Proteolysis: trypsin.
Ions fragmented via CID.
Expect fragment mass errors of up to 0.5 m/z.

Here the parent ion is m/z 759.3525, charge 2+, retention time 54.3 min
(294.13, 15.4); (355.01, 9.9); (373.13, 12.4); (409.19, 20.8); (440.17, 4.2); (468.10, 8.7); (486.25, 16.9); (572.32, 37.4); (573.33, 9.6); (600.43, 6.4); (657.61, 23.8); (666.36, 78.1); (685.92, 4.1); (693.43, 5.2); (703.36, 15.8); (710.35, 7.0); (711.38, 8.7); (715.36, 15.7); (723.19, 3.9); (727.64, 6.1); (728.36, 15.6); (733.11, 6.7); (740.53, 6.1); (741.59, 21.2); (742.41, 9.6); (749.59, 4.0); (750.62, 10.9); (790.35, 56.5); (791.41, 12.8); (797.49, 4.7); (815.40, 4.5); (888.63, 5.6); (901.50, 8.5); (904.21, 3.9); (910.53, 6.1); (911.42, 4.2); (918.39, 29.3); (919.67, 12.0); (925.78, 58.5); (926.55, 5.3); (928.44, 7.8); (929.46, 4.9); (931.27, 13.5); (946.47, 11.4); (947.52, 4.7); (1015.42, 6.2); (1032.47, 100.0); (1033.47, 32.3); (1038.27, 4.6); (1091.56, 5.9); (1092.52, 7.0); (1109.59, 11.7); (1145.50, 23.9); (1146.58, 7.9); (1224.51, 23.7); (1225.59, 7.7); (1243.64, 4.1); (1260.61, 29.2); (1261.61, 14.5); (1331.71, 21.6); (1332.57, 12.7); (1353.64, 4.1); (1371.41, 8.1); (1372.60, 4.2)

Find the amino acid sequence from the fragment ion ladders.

A precursor at m/z 759.3525 with charge 2+ means a neutral mass of 1516.690 Da.

y series, read from the C-terminus, beginning at water plus a proton (19.018):
y2 294.13: +275.11 = a gap that may be F + K/Q, or K/Q + M(+15.99) (this step gives no order)
y3 409.19: +115.06 = D
y4 572.32: +163.13 = Y
y5 703.36: +131.04 = M
y6 790.35: +86.99 = S
y7 918.39: +128.04 = K/Q
y8 1032.47: +114.08 = N
y9 1145.50: +113.03 = L/I
y10 1260.61: +115.11 = D
y11 1331.71: +71.10 = A
Remaining mass between the last y ion and MH+: 185.99 = a gap that may be W, or A + D, or E + G, or S + V (this step gives no order)

Take a proton (1.007) as the start and read the b series from the N-terminus:
b? 373.13: +372.12 = a gap consistent with W + W
b? 486.25: +113.12 = L/I
b? 600.43: +114.18 = N
b? 728.36: +127.93 = K/Q
b? 815.40: +87.04 = S
b? 946.47: +131.07 = M
b? 1109.59: +163.12 = Y
b? 1224.51: +114.92 = D
Interval from the last b ion to the full peptide (MH+ less H2O): 275.18 = a gap that may be F + K/Q, or K/Q + M(+15.99) (this step gives no order)

Partial sequence: {185.99}ADLN(K/Q)SMYD{275.11}. Leu and Ile weigh the same, so both are written L.

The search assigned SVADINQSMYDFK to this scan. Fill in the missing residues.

Gap 185.99 -> SV (186.100)
Gap 275.11 -> FK (275.163)
Whole peptide: calculated 1516.687 Da, measured 1516.690.

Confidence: high, 99%
Fragment assignments:
m/z 294.13: y2
m/z 373.13: b4
m/z 409.19: y3
m/z 468.10: b5-H2O
m/z 486.25: b5
m/z 572.32: y4
m/z 573.33: y4 iso1
m/z 600.43: b6
m/z 666.36: y11++
m/z 703.36: y5
m/z 710.35: b7-H2O
m/z 711.38: b7-NH3
m/z 728.36: b7
m/z 750.62: p-H2O++
m/z 790.35: y6
m/z 791.41: y6 iso1
m/z 797.49: b8-H2O
m/z 815.40: b8
m/z 918.39: y7
m/z 928.44: b9-H2O
m/z 946.47: b9
m/z 947.52: b9 iso1
m/z 1015.42: y8-NH3
m/z 1032.47: y8
m/z 1033.47: y8 iso1
m/z 1091.56: b10-H2O
m/z 1092.52: b10-NH3
m/z 1109.59: b10
m/z 1145.50: y9
m/z 1146.58: y9 iso1
m/z 1224.51: b11
m/z 1225.59: b11 iso1
m/z 1243.64: y10-NH3
m/z 1260.61: y10
m/z 1261.61: y10 iso1
m/z 1331.71: y11
m/z 1332.57: y11 iso1
m/z 1353.64: b12-H2O